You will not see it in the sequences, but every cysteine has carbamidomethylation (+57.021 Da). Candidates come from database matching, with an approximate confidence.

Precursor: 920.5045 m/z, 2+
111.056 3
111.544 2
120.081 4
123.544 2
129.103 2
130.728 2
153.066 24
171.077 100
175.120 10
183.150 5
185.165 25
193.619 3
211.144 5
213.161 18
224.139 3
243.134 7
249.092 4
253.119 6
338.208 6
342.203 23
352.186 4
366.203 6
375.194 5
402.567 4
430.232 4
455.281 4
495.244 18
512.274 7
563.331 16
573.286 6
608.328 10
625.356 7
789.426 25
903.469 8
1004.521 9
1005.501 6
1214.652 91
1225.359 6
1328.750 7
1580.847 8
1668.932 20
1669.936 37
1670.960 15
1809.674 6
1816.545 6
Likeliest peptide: [+42.0106]-EVIELPLTNPELFQR
Certainty: 0.90
Mods: acetylation on the N-terminus; Formula: C84H134N20O26; Intensity explained: 49%; Neutral mass: 1838.994 Da
Identified fragments:
ion	m/z
y10	1214.652
y14 isotope	1669.936
y6	789.426
int VIE	342.203
y14	1668.932
b4-H2O	495.244
y4	563.331
b5-H2O	608.328
y1	175.120
y8	1004.521
y7	903.469
a2	243.134
b2-H2O	253.119
b3-H2O	366.203
F immonium	120.081

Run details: Sample species: Homo sapiens. Proteins were proteolysed with trypsin. Precursors were fragmented using HCD.